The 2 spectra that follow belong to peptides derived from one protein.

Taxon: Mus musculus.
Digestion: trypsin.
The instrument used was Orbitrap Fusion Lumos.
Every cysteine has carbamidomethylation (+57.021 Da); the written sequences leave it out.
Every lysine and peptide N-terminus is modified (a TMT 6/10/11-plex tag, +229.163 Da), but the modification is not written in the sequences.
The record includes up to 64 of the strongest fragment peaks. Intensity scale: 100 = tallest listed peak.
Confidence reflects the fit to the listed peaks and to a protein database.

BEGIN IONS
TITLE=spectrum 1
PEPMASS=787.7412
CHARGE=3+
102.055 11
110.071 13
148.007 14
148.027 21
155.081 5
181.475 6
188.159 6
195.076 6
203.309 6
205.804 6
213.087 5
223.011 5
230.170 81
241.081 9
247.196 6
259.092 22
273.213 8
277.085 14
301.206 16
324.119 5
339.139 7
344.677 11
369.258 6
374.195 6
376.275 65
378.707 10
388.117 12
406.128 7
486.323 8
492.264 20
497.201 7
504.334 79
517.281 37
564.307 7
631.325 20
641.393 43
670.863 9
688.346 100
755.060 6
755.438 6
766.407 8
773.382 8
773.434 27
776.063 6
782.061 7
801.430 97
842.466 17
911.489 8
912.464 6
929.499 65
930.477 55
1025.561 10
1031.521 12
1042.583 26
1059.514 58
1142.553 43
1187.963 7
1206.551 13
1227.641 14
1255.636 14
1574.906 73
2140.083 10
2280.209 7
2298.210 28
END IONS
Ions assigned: 102.055 (E immonium), 110.071 (H immonium), 230.170 (tag ion), 241.081 (internal-EE-H2O), 259.092 (internal-EE), 273.213 (a1+), 277.085 (internal-EM[+15.9949]), 301.206 (b1+), 339.139 (internal-SNH), 376.275 (y1+), 388.117 (internal-EEM[+15.9949]-H2O), 406.128 (internal-EEM[+15.9949]), 486.323 (y2-H2O+), 504.334 (y2+), 517.281 (b3+), 631.325 (b4+), 641.393 (y3+), 688.346 (b5+), 755.438 (y4+), 766.407 (prec-CH4SO+++), 773.434 (a6+), 782.061 (prec-NH3+++), 801.430 (b6+), 842.466 (y5+), 911.489 (y6-H2O+), 912.464 (b7-H2O+), 929.499 (y6+), 930.477 (b7+), 1025.561 (y7-NH3+), 1031.521 (a8+), 1042.583 (y7+), 1059.514 (b8+), 1142.553 (b9-CH4SO+), 1206.551 (b9+), 1255.636 (b10-CH4SO+)
Best hit: ATDNGLEEM[+15.9949]ILSSNHQK (almost certain)

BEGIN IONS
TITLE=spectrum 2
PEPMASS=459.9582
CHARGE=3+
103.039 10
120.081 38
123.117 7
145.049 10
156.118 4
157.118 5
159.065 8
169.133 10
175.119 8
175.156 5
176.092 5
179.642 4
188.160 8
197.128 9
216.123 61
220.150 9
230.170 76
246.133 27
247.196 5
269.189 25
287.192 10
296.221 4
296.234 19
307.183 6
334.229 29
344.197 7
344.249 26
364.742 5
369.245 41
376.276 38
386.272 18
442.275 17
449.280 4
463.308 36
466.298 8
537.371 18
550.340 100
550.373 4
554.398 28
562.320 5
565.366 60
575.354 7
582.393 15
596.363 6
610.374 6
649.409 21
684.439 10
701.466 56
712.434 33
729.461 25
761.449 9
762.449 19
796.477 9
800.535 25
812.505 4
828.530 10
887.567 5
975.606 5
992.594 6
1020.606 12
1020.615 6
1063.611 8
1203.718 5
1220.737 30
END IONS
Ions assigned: 120.081 (F immonium), 230.170 (tag ion), 344.197 (internal-PVF), 376.276 (y1+), 386.272 (b1+), 449.280 (b6-H2O++), 463.308 (y2+), 466.298 (b2-NH3+), 550.340 (y3+), 554.398 (a3+), 565.366 (b3-NH3+), 582.393 (b3+), 649.409 (y4+), 701.466 (a4+), 712.434 (b4-NH3+), 729.461 (b4+), 796.477 (y5+), 800.535 (a5+), 828.530 (b5+), 992.594 (y7+)
Best hit: RPVFVSSK (almost certain)

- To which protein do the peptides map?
  Zinc finger CCCH-type antiviral protein 1 (Zc3hav1, Q3UPF5).

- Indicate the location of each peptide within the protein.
  ATDNGLEEMILSSNHQK (414-430), RPVFVSSK (772-779).

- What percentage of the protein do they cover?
  Of 946 residues, they cover 25 (3%).